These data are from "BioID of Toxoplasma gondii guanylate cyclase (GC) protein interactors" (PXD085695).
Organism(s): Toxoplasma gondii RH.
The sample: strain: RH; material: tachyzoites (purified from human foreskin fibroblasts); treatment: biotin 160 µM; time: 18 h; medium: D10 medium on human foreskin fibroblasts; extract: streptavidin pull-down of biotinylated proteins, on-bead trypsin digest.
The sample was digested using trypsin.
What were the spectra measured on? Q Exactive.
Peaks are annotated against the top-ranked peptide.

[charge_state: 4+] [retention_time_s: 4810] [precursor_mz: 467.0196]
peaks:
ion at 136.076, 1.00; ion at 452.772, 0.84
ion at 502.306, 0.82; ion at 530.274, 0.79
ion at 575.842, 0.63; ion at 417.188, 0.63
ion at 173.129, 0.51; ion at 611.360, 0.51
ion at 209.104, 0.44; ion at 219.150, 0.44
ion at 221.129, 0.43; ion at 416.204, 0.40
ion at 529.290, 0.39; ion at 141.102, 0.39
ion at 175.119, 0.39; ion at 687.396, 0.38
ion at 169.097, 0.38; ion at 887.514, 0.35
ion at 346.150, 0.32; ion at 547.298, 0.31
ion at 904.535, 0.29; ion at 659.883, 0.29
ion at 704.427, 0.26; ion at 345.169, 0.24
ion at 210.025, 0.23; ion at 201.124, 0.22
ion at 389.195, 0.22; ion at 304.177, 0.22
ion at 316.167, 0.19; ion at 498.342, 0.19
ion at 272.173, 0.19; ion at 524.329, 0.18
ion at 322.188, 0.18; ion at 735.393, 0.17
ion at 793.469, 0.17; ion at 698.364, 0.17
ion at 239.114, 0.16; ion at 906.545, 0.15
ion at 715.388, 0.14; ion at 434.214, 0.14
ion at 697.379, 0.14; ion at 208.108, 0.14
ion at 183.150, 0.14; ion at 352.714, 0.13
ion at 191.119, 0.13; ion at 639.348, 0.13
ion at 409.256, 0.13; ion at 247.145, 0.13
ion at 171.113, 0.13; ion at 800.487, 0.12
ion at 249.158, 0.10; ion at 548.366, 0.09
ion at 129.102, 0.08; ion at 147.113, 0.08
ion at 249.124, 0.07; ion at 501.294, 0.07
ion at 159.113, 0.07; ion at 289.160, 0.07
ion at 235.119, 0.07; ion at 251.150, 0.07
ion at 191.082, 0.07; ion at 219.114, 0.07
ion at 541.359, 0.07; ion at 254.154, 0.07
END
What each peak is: 136.08: imm Y, 141.10: int. PA-CO, 169.10: int. PA, 173.13: int. SL-CO, 175.12: y1, 191.12: int. AF-CO, 201.12: int. SL, 208.11: b2-H2O, 209.10: int. HA, 219.11: int. AF, 219.15: int. FV-CO, 235.12: int. PH, 247.15: int. FV, 272.17: y2, 316.17: int. PAF, 322.19: int. HAL, 345.17: b3-H2O, 346.15: b3-NH3, 352.71: y5^2, 409.26: y6^2, 416.20: b4-H2O, 417.19: b4-NH3, 434.21: b4, 452.77: y7^2, 502.31: y8^2, 524.33: y4-NH3, 529.29: b5-H2O, 530.27: b5-NH3, 541.36: y4, 547.30: b5, 575.84: y9^2, 611.36: y10^2, 659.88: y11^2, 687.40: y5-NH3, 697.38: b7-H2O, 698.36: b7-NH3, 704.43: y5, 715.39: b7, 800.49: y6-NH3, 887.51: y7-NH3, 904.54: y7
Best candidate: QPHALPAFVSLYIRPR
ID confidence: 99%
Lower-ranked matches: n/a
Mods: none | Molecular formula: C88H137N25O20 | Explained intensity: 81% | Observed mass: 1864.049 Da